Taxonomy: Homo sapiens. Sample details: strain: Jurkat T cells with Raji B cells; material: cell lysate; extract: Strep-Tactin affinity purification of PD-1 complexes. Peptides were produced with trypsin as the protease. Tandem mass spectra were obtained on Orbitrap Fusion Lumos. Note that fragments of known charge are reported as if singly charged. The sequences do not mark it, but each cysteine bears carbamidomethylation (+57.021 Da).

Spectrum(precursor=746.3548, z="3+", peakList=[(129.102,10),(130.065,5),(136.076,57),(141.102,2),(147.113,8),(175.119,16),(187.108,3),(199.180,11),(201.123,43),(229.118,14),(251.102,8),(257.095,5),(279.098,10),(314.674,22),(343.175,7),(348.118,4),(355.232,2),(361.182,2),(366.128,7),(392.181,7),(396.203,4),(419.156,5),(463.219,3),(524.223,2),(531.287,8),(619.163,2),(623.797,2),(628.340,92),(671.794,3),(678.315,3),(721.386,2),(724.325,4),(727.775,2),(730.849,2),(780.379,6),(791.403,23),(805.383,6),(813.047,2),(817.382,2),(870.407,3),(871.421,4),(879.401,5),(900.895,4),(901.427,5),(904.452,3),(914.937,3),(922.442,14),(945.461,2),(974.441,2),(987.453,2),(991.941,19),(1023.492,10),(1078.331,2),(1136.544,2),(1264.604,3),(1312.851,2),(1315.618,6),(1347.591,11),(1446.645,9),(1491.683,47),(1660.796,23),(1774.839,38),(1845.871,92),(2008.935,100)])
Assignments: none made
ID: not identified